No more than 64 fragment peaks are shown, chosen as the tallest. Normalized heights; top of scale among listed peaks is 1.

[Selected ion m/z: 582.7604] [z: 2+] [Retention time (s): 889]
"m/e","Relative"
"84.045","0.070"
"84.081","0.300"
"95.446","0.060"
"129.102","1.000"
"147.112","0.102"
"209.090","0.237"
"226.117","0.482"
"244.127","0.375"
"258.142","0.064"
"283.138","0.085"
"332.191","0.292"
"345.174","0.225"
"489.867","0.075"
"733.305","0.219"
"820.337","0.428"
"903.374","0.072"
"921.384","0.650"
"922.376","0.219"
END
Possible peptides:
* DKTSGDNDGQK - 99%
Modifications: none | Chemical formula: C44H73N15O22 | Theoretical neutral mass: 1163.5055 Da | Explained intensity: 86% | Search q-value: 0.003 | Organism: Rattus norvegicus
Fragment matches:
84.05,Q-NH3 immonium
84.08,K-NH3 immonium
129.10,y_1-H2O
147.11,y_1
226.12,b_2-H2O
244.13,b_2
258.14,y_2-NH3
332.19,y_3
345.17,b_3
733.31,y_7
820.34,y_8
903.37,y_9-H2O
921.38,y_9

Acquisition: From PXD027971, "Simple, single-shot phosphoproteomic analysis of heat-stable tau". Species in the dataset: Macaca mulatta and Rattus norvegicus. The protease here was trypsin. Measured on Q Exactive.